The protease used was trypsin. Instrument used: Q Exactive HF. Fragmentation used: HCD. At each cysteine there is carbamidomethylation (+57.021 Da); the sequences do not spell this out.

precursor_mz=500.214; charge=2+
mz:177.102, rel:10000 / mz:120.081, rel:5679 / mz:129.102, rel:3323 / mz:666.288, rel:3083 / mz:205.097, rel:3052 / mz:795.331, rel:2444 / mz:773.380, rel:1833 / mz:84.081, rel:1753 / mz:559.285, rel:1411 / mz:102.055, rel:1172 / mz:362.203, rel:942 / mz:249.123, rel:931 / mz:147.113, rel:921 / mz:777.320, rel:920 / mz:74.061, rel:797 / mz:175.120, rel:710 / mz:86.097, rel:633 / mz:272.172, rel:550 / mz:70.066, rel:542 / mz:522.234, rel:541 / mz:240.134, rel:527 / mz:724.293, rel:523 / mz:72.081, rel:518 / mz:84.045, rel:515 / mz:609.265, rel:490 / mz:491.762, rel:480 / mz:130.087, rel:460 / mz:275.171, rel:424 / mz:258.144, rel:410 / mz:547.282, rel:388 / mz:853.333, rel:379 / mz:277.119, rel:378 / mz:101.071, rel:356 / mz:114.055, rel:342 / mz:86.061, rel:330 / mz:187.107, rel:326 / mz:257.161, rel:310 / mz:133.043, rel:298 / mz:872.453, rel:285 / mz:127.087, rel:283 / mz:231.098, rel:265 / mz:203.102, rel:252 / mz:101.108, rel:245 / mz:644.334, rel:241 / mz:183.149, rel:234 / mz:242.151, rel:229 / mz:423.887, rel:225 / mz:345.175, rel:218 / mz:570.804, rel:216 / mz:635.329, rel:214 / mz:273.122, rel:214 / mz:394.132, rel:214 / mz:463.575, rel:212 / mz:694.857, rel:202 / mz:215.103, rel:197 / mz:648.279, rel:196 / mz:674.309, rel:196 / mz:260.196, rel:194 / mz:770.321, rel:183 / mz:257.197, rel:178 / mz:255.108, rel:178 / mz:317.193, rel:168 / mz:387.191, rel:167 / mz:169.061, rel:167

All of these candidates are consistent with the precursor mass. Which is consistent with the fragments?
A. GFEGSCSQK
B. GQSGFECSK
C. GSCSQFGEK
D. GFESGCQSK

GFEGSCSQK, option A.

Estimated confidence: 99%
Fragment annotation: 84.045 is imm E-H2O; 84.081 is imm K-NH3; 101.071 is imm Q; 101.108 is imm K; 102.055 is imm E; 120.081 is imm F; 129.102 is y1-H2O; 130.087 is y1-NH3; 133.043 is imm C(cam); 147.113 is y1; 177.102 is a2; 205.097 is b2; 249.123 is internal-FE-CO; 257.161 is y2-H2O; 258.144 is y2-NH3; 275.171 is y2; 277.119 is internal-FE; 345.175 is y3-NH3; 362.203 is y3; 522.234 is y4; 609.265 is y5; 648.279 is y6-H2O; 666.288 is y6; 777.320 is y7-H2O; 795.331 is y7